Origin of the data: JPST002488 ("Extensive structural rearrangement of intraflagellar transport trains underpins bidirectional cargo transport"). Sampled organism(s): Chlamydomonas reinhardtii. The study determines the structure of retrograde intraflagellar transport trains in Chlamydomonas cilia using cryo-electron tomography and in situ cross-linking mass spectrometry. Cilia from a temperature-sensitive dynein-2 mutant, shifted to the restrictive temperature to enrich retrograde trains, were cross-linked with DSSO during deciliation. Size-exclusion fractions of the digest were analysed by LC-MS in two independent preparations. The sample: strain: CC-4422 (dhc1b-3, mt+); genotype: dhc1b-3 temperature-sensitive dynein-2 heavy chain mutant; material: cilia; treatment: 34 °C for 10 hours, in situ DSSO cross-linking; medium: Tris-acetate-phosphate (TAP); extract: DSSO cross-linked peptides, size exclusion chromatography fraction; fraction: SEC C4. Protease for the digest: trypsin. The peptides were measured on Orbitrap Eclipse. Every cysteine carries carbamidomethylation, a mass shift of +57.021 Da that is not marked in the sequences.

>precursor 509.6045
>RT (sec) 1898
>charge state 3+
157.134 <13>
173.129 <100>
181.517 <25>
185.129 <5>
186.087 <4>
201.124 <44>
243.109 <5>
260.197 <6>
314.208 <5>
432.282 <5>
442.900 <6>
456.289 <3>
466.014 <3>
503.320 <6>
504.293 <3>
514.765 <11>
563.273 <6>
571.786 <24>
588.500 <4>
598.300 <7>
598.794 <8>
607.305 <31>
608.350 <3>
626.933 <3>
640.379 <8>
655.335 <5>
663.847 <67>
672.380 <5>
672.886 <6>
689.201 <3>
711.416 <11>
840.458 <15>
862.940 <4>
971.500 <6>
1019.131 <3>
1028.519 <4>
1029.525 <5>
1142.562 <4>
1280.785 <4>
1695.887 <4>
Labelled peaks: 260.197 -> y2 +LK; 432.282 -> y4 +AT; 503.320 -> y5 +A; 640.379 -> y6 +H; 711.416 -> y7 +A; 840.458 -> y8 +E; 971.500 -> y9 +M; 1028.519 -> y10 +G; 514.765 -> y10 2+; 1142.562 -> y11 +N; 571.786 -> y11 2+; 607.305 -> y12 2+ +A; 663.847 -> y13 2+ +L; 442.900 -> y13 3+; 201.124 -> b2 +SL; 314.208 -> b3 +L; 563.273 -> y11-NH3 2+; 598.300 -> y12-H2O 2+; 598.794 -> y12-NH3 2+; 655.335 -> y13-NH3 2+; 173.129 -> a2; 157.134 -> int. LA-CO; 185.129 -> int. LA; 186.087 -> int. AN; 243.109 -> int. ANG; 1029.525 -> y10 13C
Sequence: SLLANGMEAHAATLK - 99%
Modifications: none; Calculated monoisotopic mass: 1525.7923 Da; Precursor error: -0.4 ppm; Explained intensity: 85%; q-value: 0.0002; Organism: Chlamydomonas reinhardtii; Neutral mass: 1525.792 Da